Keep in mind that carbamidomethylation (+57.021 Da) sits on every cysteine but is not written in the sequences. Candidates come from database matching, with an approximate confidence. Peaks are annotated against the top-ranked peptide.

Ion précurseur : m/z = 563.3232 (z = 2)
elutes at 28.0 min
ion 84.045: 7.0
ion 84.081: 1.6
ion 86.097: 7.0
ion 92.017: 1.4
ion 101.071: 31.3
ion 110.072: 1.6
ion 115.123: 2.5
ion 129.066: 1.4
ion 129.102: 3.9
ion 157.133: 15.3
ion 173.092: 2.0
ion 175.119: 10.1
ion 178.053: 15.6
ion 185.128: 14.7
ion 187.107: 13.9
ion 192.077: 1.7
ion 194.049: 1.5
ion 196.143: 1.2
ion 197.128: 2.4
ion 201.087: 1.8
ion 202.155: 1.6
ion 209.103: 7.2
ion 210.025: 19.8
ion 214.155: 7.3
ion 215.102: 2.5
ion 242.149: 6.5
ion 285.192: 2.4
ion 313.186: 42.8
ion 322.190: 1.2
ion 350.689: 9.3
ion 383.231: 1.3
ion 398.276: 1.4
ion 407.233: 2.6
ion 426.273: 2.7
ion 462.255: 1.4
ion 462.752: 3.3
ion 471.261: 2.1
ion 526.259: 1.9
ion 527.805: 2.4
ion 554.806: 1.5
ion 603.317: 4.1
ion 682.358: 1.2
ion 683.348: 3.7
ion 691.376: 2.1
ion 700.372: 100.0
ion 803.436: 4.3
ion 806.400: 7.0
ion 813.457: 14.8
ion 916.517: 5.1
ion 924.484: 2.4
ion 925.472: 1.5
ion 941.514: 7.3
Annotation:
* 175.119 = y(1)
* 603.317 = y(5)
* 700.372 = y(6)
* 350.689 = y(6)(2+)
* 813.457 = y(7)
* 407.233 = y(7)(2+)
* 941.514 = y(8)
* 471.261 = y(8)(2+)
* 527.805 = y(9)(2+)
* 185.128 = b(2)
* 313.186 = b(3)
* 426.273 = b(4)
* 682.358 = y(6)-H2O
* 683.348 = y(6)-NH3
* 924.484 = y(8)-NH3
* 462.255 = y(8)-H2O(2+)
* 462.752 = y(8)-NH3(2+)
* 157.133 = a(2)
* 285.192 = a(3)
* 398.276 = a(4)
* 554.806 = parent-NH3(2+)
* 214.155 = internal LQ-CO
* 242.149 = internal LQ
* 526.259 = internal PGKQD
* 84.045 = immonium Q-NH3
* 84.081 = immonium K-NH3
* 86.097 = immonium L/I
* 101.071 = immonium Q
Candidate sequences:
#1 ALQIPGKQDR - very strong, 99%
Mods: none
Chemical formula: C48H84N16O15
Share of listed intensity explained: 75%
Bond coverage: 6 of 9
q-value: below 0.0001
Source protein: Polyribonucleotide nucleotidyltransferase (pnp, A0A9R0UBP2)
Stretches of unproven order: G6-D9

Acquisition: The material is from Amycolatopsis mediterranei S699. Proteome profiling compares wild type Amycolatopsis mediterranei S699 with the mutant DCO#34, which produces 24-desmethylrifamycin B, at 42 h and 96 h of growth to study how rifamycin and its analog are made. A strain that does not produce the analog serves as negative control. Recorded for this sample: material: cells. Proteolytic enzyme: trypsin. What were the spectra measured on? Q Exactive.